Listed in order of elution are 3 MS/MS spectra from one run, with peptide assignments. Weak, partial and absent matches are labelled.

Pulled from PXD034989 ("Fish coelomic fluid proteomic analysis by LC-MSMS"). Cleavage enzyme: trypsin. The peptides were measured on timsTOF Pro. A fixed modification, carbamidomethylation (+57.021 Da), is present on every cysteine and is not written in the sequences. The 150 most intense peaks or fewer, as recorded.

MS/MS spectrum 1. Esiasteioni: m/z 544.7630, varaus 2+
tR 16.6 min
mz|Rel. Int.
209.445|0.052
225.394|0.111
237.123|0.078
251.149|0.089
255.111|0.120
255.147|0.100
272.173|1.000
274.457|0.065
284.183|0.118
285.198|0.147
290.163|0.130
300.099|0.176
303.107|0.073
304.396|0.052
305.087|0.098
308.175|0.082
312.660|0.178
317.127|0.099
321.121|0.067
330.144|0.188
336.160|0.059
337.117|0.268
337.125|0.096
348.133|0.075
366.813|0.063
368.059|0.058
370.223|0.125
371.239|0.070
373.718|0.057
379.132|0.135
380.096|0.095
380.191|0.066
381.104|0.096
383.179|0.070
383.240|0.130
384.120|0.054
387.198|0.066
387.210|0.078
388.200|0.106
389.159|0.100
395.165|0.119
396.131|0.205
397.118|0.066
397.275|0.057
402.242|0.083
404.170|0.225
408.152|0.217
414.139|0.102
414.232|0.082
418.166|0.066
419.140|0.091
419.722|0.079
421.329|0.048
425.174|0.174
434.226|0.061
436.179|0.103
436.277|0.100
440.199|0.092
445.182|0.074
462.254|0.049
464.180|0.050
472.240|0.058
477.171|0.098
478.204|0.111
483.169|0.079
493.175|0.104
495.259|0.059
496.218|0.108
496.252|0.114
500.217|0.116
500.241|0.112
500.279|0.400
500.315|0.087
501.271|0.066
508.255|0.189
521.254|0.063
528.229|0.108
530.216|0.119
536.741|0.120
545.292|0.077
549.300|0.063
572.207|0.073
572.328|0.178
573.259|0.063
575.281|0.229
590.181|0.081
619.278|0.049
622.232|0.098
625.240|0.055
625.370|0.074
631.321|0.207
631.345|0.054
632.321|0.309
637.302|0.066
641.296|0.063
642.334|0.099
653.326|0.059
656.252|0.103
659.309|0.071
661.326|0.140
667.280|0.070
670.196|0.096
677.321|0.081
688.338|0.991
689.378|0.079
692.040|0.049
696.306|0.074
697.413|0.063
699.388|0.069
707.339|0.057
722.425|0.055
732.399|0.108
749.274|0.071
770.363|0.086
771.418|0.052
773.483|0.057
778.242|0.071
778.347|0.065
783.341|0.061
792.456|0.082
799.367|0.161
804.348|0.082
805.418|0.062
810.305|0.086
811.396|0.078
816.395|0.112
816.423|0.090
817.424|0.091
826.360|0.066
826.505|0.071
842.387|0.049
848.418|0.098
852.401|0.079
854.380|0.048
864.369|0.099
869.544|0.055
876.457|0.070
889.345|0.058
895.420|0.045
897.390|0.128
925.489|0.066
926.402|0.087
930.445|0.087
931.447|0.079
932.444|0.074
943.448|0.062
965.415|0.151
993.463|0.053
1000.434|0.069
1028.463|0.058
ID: ASNQGMIDPR (firm)
Peak identities:
255.111 b3-H2O
255.147 y2-NH3
272.173 y2
317.127 internal QGM
336.160 y6-NH3++
387.198 y3
500.241 y9-H2O++
500.279 y4
572.207 b6-NH3
631.321 y5
688.338 y6
799.367 y7-NH3
816.395 y7
897.390 b9-NH3
930.445 y8
931.447 y8 iso1
932.444 y8 iso2
1000.434 y9-NH3

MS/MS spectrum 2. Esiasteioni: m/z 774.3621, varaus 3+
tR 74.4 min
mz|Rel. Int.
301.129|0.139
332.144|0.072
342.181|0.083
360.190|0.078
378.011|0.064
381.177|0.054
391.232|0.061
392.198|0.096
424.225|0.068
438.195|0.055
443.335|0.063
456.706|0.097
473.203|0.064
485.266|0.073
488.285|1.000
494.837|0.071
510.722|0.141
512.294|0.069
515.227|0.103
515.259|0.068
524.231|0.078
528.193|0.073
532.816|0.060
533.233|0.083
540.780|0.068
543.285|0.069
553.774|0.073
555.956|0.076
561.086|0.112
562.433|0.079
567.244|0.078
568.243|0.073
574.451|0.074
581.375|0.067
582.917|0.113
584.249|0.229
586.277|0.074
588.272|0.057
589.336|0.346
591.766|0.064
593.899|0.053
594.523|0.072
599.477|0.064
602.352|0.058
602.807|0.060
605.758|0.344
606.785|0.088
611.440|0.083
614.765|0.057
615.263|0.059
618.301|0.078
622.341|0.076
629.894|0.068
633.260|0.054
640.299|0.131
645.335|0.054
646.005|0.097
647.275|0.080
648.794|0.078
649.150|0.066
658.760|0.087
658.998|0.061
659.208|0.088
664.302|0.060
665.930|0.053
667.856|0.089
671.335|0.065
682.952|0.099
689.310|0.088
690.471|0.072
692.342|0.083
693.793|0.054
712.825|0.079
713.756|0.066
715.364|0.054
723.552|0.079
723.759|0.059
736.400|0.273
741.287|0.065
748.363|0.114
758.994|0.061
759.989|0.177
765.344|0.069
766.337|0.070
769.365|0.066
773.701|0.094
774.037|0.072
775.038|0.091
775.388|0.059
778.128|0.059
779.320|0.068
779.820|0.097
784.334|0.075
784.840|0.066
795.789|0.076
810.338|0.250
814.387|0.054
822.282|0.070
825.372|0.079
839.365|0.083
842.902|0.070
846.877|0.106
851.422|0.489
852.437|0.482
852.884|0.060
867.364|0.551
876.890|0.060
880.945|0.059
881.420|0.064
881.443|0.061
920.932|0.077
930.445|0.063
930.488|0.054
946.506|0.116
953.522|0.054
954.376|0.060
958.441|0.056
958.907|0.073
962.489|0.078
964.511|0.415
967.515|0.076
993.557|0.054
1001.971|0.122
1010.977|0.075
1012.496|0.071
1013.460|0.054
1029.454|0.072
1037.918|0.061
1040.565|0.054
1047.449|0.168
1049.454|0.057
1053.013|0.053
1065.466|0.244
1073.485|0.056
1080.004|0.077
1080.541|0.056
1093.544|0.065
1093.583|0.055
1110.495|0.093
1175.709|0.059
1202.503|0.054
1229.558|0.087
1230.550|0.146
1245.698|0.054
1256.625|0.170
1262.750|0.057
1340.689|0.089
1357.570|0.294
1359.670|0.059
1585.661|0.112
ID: YHPEGPEGPTYEIDFTPPFK (firm)
Peak identities:
301.129 b2
332.144 b6-H2O++
342.181 internal PPF
360.190 y6-NH3++
381.177 internal PEGP
391.232 y3
488.285 y4
524.231 b10-H2O++
533.233 b10++
567.244 internal PEGPEG
584.249 b5
589.336 y5
605.758 b11-H2O++
614.765 b11++
615.263 b11++ iso1
736.400 y6
784.334 b14-H2O++
784.840 b14-H2O++ iso1
810.338 b7
839.365 a8
851.422 y7
867.364 b8
946.506 y8-H2O
964.511 y8
1001.971 y18-H2O++
1010.977 y18++
1047.449 b10-H2O
1065.466 b10
1093.544 y9
1256.625 y10
1357.570 b12
1585.661 b14

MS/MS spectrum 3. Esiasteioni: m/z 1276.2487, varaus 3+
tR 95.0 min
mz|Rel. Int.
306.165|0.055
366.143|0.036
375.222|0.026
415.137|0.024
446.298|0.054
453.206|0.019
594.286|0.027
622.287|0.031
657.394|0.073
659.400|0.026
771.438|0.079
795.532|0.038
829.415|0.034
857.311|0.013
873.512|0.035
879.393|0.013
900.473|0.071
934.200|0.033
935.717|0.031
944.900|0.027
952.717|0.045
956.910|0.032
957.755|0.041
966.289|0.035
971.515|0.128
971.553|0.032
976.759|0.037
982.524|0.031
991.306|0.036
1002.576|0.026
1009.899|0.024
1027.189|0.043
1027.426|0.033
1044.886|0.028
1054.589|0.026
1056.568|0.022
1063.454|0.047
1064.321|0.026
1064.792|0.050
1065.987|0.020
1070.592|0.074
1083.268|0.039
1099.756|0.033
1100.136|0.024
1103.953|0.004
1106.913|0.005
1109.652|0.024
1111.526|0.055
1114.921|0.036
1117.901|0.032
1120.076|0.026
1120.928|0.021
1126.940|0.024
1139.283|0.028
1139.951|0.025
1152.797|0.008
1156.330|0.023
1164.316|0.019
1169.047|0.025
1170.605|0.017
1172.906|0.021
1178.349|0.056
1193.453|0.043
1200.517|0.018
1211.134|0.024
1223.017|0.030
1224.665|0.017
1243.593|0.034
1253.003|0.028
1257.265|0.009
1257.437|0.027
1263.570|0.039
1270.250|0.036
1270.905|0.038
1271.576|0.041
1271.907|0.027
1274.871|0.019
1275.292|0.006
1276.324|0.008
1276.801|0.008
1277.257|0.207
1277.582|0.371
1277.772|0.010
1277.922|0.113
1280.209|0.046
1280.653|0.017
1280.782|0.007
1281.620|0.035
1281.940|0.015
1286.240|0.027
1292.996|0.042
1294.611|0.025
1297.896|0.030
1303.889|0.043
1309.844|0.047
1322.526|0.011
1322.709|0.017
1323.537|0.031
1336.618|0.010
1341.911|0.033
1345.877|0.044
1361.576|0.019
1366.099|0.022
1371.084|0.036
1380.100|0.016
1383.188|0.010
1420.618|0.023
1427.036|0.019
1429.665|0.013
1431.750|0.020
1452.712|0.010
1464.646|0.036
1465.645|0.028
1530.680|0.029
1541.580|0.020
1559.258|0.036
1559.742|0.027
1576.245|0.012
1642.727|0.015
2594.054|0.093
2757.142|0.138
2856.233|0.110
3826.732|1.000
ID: TTDDYDYSNYHTIADIYAFQDMLVAENPNLVSK (tentative)
Peak identities:
446.298 y4
657.394 y6
771.438 y7
900.473 y8
944.900 b16++
971.515 y9
1070.592 y10
1270.250 p-H2O+++
2757.142 b23
2856.233 b24
3826.732 p